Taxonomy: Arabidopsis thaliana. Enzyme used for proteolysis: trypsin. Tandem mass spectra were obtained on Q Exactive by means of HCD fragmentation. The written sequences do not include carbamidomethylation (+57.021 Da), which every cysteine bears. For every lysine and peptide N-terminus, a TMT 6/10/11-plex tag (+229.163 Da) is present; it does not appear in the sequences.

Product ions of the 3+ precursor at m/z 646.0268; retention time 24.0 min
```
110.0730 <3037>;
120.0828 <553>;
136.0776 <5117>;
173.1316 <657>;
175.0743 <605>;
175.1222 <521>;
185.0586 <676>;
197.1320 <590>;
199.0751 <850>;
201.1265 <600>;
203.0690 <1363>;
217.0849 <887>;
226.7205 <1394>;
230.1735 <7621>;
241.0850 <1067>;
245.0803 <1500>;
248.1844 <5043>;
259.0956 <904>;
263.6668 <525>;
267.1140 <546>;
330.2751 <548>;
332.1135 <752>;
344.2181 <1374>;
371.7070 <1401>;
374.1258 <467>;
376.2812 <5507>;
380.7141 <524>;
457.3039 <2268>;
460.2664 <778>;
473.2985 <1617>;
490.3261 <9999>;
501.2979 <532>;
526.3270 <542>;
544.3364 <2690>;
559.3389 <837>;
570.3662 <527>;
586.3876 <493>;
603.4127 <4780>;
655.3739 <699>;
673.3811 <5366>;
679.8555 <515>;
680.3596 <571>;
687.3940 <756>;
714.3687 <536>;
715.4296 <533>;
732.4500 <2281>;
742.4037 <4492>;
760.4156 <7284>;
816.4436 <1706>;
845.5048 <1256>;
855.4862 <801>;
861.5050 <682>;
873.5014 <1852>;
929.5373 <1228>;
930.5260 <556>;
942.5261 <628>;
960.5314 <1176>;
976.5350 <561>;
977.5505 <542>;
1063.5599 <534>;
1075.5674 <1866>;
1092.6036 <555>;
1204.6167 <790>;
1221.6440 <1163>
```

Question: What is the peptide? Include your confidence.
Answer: NLSESLSDEELNK 0.99

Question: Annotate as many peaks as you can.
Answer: int(LS-CO) (173.1316); int(SD-CO) (175.0743); int(SD-H2O) (185.0586); int(SE-H2O) (199.0751); int(LS) (201.1265); int(SD) (203.0690); int(SE) (217.0849); tag ion (230.1735); int(EE-H2O) (241.0850); int(DE) (245.0803); int(EE) (259.0956); int(SDE) (332.1135); b1 (344.2181); int(DEE) (374.1258); y1 (376.2812); b2 (457.3039); y2-NH3 (473.2985); y2 (490.3261); b3-H2O (526.3270); b3 (544.3364); y3-NH3 (586.3876); y3 (603.4127); b4-H2O (655.3739); b4 (673.3811); y4-NH3 (715.4296); y4 (732.4500); b5-H2O (742.4037); b5 (760.4156); a6 (845.5048); b6-H2O (855.4862); y5 (861.5050); b6 (873.5014); b7-H2O (942.5261); b7 (960.5314); y6 (976.5350); y6 iso1 (977.5505); y7 (1063.5599); b8 (1075.5674); b9 (1204.6167)